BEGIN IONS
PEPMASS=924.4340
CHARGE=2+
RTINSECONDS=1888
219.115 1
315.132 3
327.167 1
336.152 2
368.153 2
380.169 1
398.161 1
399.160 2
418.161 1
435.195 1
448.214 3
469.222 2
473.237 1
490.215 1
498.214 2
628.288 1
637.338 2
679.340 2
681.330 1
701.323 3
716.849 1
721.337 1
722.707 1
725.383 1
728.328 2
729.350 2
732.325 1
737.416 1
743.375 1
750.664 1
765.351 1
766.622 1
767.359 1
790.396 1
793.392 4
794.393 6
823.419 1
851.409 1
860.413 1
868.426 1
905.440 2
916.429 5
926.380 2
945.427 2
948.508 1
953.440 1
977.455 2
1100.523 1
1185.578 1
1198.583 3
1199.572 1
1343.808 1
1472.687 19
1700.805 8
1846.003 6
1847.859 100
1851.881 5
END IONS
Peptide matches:
  DGAATAYVRPHDFALDE	99%
Modifications: none | Molecular formula: C81H118N22O28 | Calculated mass: 1846.8486 Da | Mass error: +2.6 ppm | Bond coverage: 9 of 16 | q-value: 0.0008 | Source protein: Sulfate/thiosulfate import ATP-binding protein CysA (cysA, Q9A7X1) | Residues: 266-282 | Organism: Caulobacter vibrioides | Observed mass: 1846.853 Da
Matched peaks:
1847.86	precursor
1472.69	b14
1700.81	b16
793.39	b15²⁺
701.32	b13²⁺
315.13	b4
1198.58	y10
905.44	b9
336.15	internal TAY
728.33	b14-NH3²⁺
681.33	y11²⁺
767.36	y13²⁺
398.16	b5-H2O
716.85	y12²⁺

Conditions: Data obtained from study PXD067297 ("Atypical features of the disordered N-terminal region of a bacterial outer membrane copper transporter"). Organism: Caulobacter vibrioides NA1000. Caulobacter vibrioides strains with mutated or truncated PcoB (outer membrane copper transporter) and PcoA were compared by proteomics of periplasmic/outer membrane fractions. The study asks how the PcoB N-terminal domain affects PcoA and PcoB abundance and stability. Recorded for this sample: strain: NA1000; medium: PYE. The digestion used trypsin. The experiment used timsTOF Pro as its mass spectrometer.